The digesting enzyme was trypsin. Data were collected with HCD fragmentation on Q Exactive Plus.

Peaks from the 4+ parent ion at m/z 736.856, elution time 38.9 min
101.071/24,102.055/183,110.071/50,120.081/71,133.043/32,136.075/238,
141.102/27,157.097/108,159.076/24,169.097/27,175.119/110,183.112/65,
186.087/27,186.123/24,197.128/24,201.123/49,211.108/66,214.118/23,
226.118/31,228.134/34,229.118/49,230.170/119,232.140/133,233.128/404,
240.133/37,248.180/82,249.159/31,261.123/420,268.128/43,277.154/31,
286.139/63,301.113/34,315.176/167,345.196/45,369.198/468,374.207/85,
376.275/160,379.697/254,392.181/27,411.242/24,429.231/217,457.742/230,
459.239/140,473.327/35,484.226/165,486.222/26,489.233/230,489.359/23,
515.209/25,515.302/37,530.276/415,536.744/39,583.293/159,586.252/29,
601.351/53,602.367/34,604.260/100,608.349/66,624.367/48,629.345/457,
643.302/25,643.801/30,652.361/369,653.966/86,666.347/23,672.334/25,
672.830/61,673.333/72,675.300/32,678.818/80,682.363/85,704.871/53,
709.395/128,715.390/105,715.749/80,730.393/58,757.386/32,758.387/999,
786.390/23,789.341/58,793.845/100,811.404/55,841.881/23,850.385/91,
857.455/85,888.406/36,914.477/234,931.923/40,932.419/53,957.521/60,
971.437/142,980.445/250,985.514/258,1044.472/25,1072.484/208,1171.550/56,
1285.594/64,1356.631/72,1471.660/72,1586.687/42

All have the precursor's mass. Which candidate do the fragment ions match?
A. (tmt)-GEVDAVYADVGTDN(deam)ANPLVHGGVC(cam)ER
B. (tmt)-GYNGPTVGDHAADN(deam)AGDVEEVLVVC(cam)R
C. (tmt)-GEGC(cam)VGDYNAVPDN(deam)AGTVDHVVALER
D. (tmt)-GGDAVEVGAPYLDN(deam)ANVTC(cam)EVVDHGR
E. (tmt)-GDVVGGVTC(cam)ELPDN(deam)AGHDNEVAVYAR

Candidate D.

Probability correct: 0.99
Assigned peaks: 102.055: immonium E | 110.071: immonium H | 133.043: immonium C(cam) | 136.075: immonium Y | 141.102: int. AP-28 | 157.097: int. VG | 169.097: int. AP | 175.119: y1 | 183.112: int. VT-18 | 186.087: int. AN | 186.123: int. NV-28 | 201.123: int. VT | 211.108: int. VE-18 | 214.118: int. NV | 226.118: int. GAP | 228.134: int. VGA | 229.118: int. VE | 230.170: cleaved tag | 232.140: y2 | 233.128: int. PY-28 | 249.159: int. YL-28 | 261.123: int. PY | 277.154: int. YL | 286.139: int. DAV | 301.113: int. N(deam)AN | 369.198: y3 | 374.207: int. PYL | 392.181: int. YLD | 459.239: b3 | 484.226: y4 | 486.222: y8^2 | 489.233: int. PYLD | 530.276: b4 | 536.744: y9^2 | 583.293: y5 | 601.351: a5 | 604.260: int. PYLDN(deam) | 629.345: b5 | 643.302: y11^2 | 643.801: y11^2 13C | 653.966: y17^3 | 675.300: int. PYLDN(deam)A | 678.818: y12^2 | 682.363: y6 | 730.393: a6 | 758.387: b6 | 793.845: y14^2 | 811.404: y7 | 841.881: y15-17^2 | 850.385: y15^2 | 857.455: b7 | 914.477: b8 | 931.923: y16^2 | 932.419: y16^2 13C | 957.521: a9 | 971.437: y8 | 980.445: y17^2 | 985.514: b9 | 1044.472: y19^2 | 1072.484: y9 | 1171.550: y10 | 1285.594: y11 | 1356.631: y12 | 1471.660: y13 | 1586.687: y14